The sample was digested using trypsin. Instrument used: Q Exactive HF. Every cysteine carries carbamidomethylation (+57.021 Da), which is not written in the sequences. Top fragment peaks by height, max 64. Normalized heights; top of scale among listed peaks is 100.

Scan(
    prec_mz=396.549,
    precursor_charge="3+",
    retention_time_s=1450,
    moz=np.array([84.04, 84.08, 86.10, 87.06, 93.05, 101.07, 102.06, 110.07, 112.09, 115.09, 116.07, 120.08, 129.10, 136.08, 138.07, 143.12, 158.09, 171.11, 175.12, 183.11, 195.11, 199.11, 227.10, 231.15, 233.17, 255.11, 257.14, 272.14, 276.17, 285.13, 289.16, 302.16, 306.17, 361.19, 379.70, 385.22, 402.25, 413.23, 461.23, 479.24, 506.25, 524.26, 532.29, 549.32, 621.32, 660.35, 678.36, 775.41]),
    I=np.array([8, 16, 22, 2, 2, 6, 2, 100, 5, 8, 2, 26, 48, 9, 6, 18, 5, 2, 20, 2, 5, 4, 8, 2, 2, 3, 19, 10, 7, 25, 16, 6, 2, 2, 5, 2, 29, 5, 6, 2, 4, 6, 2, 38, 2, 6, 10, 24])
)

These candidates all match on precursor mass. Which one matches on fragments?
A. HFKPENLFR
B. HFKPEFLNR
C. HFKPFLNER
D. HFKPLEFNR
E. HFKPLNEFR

B fits best. Matched b and y ions stand at 6 for A, 8 for B, 5 for C, 6 for D and 5 for E.

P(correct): 99%
Identified fragments: immonium E-18 at 84.04, immonium K-17 at 84.08, immonium L/I at 86.10, immonium N at 87.06, immonium E at 102.06, immonium H at 110.07, immonium R-17 at 112.09, immonium F at 120.08, y1-17 at 158.09, y1 at 175.12, int PE-28 at 199.11, int PE at 227.10, a2 at 257.14, y2-17 at 272.14, int FK at 276.17, b2 at 285.13, y2 at 289.16, y3-17 at 385.22, y3 at 402.25, b3 at 413.23, y4-17 at 532.29, y4 at 549.32, b5-18 at 621.32, y5-18 at 660.35, y5 at 678.36, y6 at 775.41